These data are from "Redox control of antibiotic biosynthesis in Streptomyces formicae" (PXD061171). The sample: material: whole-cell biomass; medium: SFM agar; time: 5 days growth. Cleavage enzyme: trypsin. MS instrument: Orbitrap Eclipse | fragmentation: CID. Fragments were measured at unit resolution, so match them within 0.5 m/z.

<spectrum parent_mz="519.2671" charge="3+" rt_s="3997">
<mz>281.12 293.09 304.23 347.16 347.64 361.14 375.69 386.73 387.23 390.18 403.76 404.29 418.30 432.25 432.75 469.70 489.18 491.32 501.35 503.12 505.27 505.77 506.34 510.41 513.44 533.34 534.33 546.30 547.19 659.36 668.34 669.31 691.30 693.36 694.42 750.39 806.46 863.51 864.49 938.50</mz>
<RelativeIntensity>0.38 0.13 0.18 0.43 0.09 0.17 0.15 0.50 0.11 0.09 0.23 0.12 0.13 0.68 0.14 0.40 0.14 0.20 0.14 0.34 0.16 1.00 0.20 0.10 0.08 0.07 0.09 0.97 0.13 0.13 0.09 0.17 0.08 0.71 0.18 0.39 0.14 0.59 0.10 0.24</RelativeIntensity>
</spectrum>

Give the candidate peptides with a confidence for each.
(+304.21)-VEGC(+57.02)LFGQGER - 0.99

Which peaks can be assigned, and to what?
304.23 -> y2, 347.16 -> y6++, 361.14 -> y3, 403.76 -> y7++, 404.29 -> b1, 432.25 -> b5++, 489.18 -> y4, 505.77 -> b6++, 513.44 -> precursor-H2O+++, 533.34 -> b2, 534.33 -> b7++, 546.30 -> y5, 547.19 -> y5 isotope, 691.30 -> b10++, 693.36 -> y6, 694.42 -> y6 isotope, 750.39 -> b4, 806.46 -> y7, 863.51 -> b5, 864.49 -> b5 isotope

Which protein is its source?
2-isopropylmalate synthase (leuA, A0A291Q7F8), residues 276 to 286.